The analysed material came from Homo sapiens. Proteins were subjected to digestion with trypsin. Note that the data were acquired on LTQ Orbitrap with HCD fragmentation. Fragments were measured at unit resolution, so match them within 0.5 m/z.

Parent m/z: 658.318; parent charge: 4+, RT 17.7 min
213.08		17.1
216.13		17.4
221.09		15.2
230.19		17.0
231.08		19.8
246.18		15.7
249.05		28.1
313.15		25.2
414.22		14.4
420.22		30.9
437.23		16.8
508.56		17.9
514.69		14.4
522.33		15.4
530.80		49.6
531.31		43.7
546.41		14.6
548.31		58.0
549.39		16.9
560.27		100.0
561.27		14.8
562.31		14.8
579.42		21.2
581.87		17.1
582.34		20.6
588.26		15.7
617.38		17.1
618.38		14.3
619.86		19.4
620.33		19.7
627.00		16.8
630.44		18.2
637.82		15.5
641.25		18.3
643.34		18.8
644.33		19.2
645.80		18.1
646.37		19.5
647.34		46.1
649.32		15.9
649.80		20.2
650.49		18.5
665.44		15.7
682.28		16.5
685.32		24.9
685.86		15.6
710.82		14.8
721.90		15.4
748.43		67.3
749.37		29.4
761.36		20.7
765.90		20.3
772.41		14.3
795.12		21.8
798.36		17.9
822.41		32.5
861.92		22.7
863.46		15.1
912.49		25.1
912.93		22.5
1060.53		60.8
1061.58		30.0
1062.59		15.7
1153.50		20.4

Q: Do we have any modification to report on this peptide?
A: Yes. Modification entry: oxidation on M1.

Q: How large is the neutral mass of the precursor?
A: 2629.243 Da [(m/z − 1.00728) × 4].

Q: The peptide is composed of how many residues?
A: Its length is 24 residues.

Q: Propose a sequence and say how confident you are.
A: {"M[Oxidation]TSLETKTSDTETEPSKTVSTANR": "very strong, 99%"}

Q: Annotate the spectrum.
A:
221.09 a2
231.08 b2-H2O or y4^2
249.05 b2
530.80 y10^2
548.31 y5
549.39 y5 iso1
560.27 b5-H2O
561.27 b5-H2O iso1
645.80 y12^2
647.34 y6
685.32 y19^3
710.82 y13^2
748.43 y7
749.37 y7 iso1
761.36 y14^2
861.92 y16^2
912.49 y17^2
1060.53 y10
1061.58 y10 iso1

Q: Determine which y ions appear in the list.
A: y5, y6, y7, y10, y12, y13, y14, y16, y17 and y19.

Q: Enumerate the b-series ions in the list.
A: b2.